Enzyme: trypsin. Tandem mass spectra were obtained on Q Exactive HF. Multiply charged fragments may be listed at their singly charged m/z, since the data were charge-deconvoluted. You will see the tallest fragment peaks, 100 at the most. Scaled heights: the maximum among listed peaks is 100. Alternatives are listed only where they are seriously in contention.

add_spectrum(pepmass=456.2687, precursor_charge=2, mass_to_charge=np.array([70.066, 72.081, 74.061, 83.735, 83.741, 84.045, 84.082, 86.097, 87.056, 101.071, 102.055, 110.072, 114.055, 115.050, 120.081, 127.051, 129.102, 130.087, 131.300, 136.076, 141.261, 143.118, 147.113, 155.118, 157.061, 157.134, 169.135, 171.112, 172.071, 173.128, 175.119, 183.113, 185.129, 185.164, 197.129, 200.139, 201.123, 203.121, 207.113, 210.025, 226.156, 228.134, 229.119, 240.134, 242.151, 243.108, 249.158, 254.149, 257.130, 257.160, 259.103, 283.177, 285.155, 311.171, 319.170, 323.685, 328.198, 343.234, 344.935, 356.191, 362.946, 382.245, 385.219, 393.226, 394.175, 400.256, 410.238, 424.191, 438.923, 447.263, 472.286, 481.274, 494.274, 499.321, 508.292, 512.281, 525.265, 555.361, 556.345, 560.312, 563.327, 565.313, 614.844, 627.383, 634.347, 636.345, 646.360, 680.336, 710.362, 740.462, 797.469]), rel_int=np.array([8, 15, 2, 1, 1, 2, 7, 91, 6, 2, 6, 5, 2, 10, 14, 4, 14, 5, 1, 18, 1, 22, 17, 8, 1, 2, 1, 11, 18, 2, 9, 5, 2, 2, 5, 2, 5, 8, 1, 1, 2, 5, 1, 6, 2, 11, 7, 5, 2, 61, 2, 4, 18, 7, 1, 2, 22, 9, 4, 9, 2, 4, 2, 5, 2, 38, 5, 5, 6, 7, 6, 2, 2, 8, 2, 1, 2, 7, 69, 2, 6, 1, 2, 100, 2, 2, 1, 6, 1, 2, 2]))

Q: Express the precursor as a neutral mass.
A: Neutral mass: 910.523 Da; formula: (m/z − 1.00728) × 2.

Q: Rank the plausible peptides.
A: GGGLAGVGPVK, 99%

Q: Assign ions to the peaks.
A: 70.066 (imm P) | 72.081 (imm V) | 84.082 (imm K-17) | 86.097 (imm L/I) | 87.056 (a2) | 115.050 (b2) | 129.102 (y1-18) | 130.087 (y1-17) | 143.118 (int GL-28) | 147.113 (y1) | 157.134 (int LA-28) | 169.135 (int PV-28) | 171.112 (int GL) | 172.071 (b3) | 185.129 (int LA) | 197.129 (int PV) | 228.134 (int GGL) | 242.151 (int GLA) | 254.149 (int VGP) | 257.160 (a4) | 285.155 (b4) | 311.171 (int GVGP) | 328.198 (a5) | 343.234 (y3) | 356.191 (b5) | 382.245 (y4-18) | 400.256 (y4) | 447.263 (parent-18^2+) | 494.274 (b7-18) | 499.321 (y5) | 512.281 (b7) | 556.345 (y6) | 627.383 (y7) | 740.462 (y8)

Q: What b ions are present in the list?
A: b2, b3, b4, b5 and b7.